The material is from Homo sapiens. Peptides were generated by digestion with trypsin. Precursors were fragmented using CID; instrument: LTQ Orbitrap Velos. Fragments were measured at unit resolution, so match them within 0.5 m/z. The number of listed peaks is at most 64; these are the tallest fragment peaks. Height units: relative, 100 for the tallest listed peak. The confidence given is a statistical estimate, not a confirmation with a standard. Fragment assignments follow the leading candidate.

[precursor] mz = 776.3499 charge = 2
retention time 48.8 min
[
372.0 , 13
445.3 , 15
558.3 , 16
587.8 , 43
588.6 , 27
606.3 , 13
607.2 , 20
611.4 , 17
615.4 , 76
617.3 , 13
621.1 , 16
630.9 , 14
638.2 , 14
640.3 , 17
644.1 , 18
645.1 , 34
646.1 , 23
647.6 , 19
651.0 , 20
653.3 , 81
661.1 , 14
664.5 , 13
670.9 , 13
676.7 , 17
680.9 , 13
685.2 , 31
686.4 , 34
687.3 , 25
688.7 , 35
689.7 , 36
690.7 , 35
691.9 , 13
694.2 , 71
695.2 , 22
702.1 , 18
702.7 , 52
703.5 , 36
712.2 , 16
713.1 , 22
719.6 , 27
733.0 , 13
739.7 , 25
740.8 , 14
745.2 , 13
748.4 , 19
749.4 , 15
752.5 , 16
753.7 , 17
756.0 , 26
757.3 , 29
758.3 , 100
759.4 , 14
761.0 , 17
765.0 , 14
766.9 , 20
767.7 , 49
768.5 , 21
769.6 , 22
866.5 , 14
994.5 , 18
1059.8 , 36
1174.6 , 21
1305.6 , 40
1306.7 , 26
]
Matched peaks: y(5) (621.1); y(6) +M (752.5); y(7) +N (866.5); y(8) +K (994.5); b(4) (445.3); b(5) +L (558.3); b(6) +K (686.4); b(10) (1174.6); b(10)++ (587.8); b(11) +M (1305.6); b(12)++ +V (702.7); b(11)++ or y(11)-H2O++ (653.3); parent-H2O++ (767.7); b(11) 13C (1306.7)
Top hit: LDSELKNMQDMVE
Chance of being right: 0.99
Other candidates: nothing close
Elemental formula: C63H106N16O25S2 | Monoisotopic mass: 1550.6956 Da | Precursor error: -6.7 ppm | Explained intensity: 27% | Backbone bonds with an ion: 8 of 12 | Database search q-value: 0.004 | Observed mass: 1550.685 Da | Cleavage: one end was not made by the enzyme | Order taken from the database: L1-E4, Q9-D10